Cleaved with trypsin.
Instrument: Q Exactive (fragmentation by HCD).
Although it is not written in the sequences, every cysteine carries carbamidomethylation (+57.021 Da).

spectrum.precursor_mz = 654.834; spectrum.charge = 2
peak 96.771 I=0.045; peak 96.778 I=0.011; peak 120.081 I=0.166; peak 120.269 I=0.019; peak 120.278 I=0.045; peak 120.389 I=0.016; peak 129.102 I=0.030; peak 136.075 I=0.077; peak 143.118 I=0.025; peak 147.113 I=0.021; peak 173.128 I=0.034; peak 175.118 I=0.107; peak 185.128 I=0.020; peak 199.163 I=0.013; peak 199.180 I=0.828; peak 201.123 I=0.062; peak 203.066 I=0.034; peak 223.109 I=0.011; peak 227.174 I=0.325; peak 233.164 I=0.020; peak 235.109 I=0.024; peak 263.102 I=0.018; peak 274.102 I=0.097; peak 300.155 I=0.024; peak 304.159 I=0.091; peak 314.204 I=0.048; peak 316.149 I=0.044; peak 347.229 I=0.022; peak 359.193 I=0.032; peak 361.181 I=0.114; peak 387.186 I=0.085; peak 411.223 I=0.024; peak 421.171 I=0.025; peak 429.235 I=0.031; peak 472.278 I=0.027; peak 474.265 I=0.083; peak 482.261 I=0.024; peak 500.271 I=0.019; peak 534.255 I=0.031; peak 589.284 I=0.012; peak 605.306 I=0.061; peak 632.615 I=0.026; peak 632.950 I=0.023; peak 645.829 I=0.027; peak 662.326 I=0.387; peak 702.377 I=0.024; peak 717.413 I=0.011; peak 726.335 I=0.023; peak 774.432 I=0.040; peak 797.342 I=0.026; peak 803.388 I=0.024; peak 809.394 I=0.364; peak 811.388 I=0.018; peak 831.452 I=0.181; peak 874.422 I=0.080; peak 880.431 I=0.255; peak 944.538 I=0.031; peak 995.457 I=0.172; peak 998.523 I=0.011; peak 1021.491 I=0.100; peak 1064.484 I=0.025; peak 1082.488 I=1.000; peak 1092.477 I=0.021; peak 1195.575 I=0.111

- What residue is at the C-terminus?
  That is arginine (R).

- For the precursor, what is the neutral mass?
  First m/z − 1.00728, then × 2: 1307.653 Da.

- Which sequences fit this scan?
  ILSDAFGMIGER
Confidence: almost certain

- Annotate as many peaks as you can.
  y10 = 1082.488 | a2 = 199.180 | y6 = 662.326 | y7 = 809.394 | b2 = 227.174 | y8 = 880.431 | y9 = 995.457 | imm(F) = 120.081 | y3 = 361.181 | y11 = 1195.575 | y1 = 175.118 | int SDA = 274.102 | y2 = 304.159 | int LSDA = 387.186 | y4 = 474.265 | int LS = 201.123 | y5 = 605.306 | b3 = 314.204 | int LSD = 316.149 | int SD = 203.066 | int LS-CO = 173.128 | b4 = 429.235 | a5 = 472.278 | p-H2O^2 = 645.829 | int SDAF = 421.171 | y10-H2O = 1064.484 | int IGE = 300.155 | b4-H2O = 411.223 | b5-H2O = 482.261 | b5 = 500.271 | y11-H2O^2 = 589.284
Further peaks fit a co-eluting peptide: KAVSADSSGAFIGGGELASLK (3+), giving y1 = 147.113 | y3 = 347.229 | y7 = 717.413 | y8 = 774.432 | b9 = 803.388 | y9 = 831.452 | b10 = 874.422 | y10 = 944.538 | b11 = 1021.491